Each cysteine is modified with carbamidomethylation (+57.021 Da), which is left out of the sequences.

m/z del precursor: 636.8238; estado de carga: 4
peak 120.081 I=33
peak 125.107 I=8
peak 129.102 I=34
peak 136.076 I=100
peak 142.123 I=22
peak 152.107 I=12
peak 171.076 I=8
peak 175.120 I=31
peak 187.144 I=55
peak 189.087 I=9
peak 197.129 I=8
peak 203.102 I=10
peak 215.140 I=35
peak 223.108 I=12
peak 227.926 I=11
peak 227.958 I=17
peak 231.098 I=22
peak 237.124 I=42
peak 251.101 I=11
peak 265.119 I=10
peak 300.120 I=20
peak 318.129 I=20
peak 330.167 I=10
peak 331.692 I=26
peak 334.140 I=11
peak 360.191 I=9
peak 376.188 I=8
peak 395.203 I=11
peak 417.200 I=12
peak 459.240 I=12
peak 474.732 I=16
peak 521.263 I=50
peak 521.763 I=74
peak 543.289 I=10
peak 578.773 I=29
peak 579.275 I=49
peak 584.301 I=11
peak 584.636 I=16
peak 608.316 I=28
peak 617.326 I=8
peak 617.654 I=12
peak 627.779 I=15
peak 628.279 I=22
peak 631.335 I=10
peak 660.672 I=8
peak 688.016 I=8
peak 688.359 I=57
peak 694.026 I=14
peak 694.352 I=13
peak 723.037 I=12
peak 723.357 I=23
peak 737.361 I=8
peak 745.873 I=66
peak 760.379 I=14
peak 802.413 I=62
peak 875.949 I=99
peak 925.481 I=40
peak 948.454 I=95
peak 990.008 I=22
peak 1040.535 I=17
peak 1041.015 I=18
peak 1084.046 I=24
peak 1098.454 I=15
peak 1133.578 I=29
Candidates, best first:
1. LTYSTEVFLDGGKGKPQDNVGYR | very high, 99%
Modifications: none
Chemical formula: C113H174N30O37
Theoretical neutral mass: 2543.2656 Da
Share of listed intensity explained: 69%
Bonds covered: 15 of 22
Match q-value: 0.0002
Source protein: Microsomal triglyceride transfer protein large subunit (MTTP, G5AP62)
Location: 36-58
Taxon: Heterocephalus glaber
Ions assigned: immonium F (120.081), immonium Y (136.076), int ST-H2O (171.076), y1 (175.120), a2 (187.144), int ST (189.087), b2-H2O (197.129), int TE-CO (203.102), b2 (215.140), int YS-CO (223.108), int TE (231.098), int TY-CO (237.124), int YS (251.101), int TY (265.119), int STE-H2O (300.120), int STE (318.129), int TEV (330.167), b3-H2O (360.191), int EVF (376.188), y3 (395.203), y7-H2O^2 (417.200), y13^3 (459.240), y8^2 (474.732), y16^3 (584.301), y16^3+i (584.636), y5 (608.316), y17^3 (617.326), y11^2 (631.335), y13^2 (688.359), y19^3 (694.026), y20^3 (723.037), y14-NH3^2 (737.361), y14^2 (745.873), y15^2 (802.413), y16^2 (875.949), y17^2 (925.481), y8 (948.454), y18^2 (990.008), y19^2 (1040.535), y20^2 (1084.046), y10 (1133.578)

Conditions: The study's record names Mus musculus and Heterocephalus glaber. Sample details: extract: in-gel tryptic digest. The proteins were cleaved with trypsin. Fragment spectra were generated by HCD and measured on Orbitrap Exploris 480.